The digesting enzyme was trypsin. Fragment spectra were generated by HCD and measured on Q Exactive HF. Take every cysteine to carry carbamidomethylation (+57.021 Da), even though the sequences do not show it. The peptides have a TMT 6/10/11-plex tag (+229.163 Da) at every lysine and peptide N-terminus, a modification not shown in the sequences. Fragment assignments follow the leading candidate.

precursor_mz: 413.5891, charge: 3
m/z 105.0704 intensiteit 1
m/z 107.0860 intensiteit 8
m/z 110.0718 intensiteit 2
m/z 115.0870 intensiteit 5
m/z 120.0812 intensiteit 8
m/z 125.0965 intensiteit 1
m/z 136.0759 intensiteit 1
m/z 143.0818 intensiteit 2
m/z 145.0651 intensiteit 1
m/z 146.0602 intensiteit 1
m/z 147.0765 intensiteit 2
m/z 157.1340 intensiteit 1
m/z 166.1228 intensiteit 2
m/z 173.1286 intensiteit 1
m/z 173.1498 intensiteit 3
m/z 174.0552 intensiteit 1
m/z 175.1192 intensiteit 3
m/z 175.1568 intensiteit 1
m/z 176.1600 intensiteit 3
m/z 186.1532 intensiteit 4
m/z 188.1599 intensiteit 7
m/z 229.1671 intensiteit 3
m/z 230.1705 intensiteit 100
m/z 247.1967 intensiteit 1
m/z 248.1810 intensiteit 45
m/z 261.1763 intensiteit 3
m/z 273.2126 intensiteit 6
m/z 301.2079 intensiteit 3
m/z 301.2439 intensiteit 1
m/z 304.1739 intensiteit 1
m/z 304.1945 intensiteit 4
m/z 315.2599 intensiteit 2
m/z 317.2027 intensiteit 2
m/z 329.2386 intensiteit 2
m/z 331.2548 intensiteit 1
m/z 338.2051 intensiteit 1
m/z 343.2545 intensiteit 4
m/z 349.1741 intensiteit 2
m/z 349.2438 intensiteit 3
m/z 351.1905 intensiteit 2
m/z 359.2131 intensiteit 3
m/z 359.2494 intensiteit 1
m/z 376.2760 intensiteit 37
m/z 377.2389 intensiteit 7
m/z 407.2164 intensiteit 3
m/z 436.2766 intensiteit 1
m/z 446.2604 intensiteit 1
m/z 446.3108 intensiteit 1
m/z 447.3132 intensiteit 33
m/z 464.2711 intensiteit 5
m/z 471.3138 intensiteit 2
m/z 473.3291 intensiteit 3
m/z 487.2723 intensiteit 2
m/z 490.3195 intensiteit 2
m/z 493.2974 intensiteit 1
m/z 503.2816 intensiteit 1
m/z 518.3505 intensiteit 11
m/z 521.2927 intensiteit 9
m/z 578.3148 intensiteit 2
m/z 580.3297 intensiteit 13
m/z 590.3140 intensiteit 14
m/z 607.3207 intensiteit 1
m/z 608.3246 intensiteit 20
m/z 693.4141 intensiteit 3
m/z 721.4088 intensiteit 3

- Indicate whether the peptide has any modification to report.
  No, nothing to report.

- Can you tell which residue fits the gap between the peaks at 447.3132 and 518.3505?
  The separation is 71.0373, consistent with alanine (A) at residue mass 71.0371.

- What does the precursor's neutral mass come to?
  1237.745 Da [(m/z − 1.00728) × 3].

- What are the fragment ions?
  376.2760 is y1 +K, 447.3132 is y2 +A, 518.3505 is y3 +A, 377.2389 is b1 +F, 464.2711 is b2 +S, 521.2927 is b3 +G, 608.3246 is b4 +S, 721.4088 is b5 +L, 359.2494 is y1-NH3, 446.2604 is b2-H2O, 503.2816 is b3-H2O, 590.3140 is b4-H2O, 349.2438 is a1, 436.2766 is a2, 493.2974 is a3, 580.3297 is a4, 693.4141 is a5, 120.0812 is imm F, 230.1705 is tag ion

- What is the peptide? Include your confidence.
  FSGSLAAK (prob. 99%)

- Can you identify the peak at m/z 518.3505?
  m/z 518.3505 is y3: the last 3 residues (AAK), charge 1+.

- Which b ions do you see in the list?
  b1, b2, b3, b4 and b5.

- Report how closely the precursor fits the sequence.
  The theoretical m/z is 413.5885, which gives an error of +1.5 ppm.